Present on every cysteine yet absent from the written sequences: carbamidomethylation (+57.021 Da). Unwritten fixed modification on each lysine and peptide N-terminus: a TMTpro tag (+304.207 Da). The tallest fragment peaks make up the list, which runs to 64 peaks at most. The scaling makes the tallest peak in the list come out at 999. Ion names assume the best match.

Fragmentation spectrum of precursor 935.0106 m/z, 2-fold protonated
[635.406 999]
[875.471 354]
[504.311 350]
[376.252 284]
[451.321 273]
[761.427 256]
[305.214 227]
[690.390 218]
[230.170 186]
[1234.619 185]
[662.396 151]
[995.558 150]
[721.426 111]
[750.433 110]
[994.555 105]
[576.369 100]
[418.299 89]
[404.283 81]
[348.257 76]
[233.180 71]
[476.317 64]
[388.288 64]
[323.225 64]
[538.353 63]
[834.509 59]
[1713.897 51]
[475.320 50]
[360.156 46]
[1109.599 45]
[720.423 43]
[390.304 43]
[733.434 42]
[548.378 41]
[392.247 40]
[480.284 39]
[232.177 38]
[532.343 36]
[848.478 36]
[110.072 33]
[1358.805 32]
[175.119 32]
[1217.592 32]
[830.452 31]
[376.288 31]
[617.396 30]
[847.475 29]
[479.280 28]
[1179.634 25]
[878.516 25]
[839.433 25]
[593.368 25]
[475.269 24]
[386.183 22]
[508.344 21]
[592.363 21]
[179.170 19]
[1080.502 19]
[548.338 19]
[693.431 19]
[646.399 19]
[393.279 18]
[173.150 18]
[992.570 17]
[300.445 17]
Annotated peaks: 451.321 y1; 538.353 y2; 635.406 y3; 750.433 y4; 994.555 y6; 1179.634 y8; 376.252 b1; 504.311 b2; 690.390 b3; 761.427 b4; 875.471 b5; 1234.619 b8; 617.396 y3-H2O; 1217.592 b8-NH3; 348.257 a1; 476.317 a2; 662.396 a3; 733.434 a4; 847.475 a5; 360.156 internal PFD; 386.183 internal QWA; 305.214 whole tag
Candidates, best first:
  AQWANPFDPSK: 99%
Theoretical neutral mass: 1868.0078 Da
Share of listed intensity explained: 67%
Backbone bonds with an ion: 9 of 10
Source protein: Thyroxine-binding globulin (SERPINA7, P05543)
Taxon: Homo sapiens
Observed mass: 1868.007 Da

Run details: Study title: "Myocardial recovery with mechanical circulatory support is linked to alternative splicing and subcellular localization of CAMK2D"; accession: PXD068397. Species of origin: Homo sapiens. Digestion of the proteins employed trypsin. Which instrument? Q Exactive HF-X. Charge deconvolution was applied to those fragments whose charge was readable.